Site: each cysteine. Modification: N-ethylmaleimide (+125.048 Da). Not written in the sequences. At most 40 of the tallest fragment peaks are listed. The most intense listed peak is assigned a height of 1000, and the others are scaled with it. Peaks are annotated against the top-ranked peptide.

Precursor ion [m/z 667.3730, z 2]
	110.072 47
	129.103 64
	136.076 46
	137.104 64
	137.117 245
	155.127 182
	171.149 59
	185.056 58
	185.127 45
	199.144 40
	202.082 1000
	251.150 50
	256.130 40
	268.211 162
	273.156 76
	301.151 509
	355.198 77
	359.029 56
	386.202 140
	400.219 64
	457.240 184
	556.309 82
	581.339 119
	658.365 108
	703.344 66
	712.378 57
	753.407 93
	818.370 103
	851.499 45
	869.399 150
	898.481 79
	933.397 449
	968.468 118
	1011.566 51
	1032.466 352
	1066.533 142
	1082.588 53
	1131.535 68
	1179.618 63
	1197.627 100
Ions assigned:
155.127 y1 +K[Label:13C(6)15N(2)]
268.211 y2 +I
581.339 y5 +PSE
712.378 y6 +M
898.481 y8 +SV
1011.566 y9 +L
1197.627 y11 +GE
753.407 b7
1066.533 b10 +PSE
1179.618 b11 +I
137.117 y1-H2O
658.365 p-H2O^2+
Assignment: K[Label:13C(6)15N(2)]GELSVMPSEIK[Label:13C(6)15N(2)] - 99%
Mass error: +1.5 ppm; Matched intensity: 25%; Bond coverage: 7 of 11; Measured neutral mass: 1332.731 Da

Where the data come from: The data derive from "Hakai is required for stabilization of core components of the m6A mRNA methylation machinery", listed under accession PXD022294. Taxon: Drosophila melanogaster. Proteolysis: trypsin. Recorded with HCD fragmentation (instrument: Q Exactive Plus).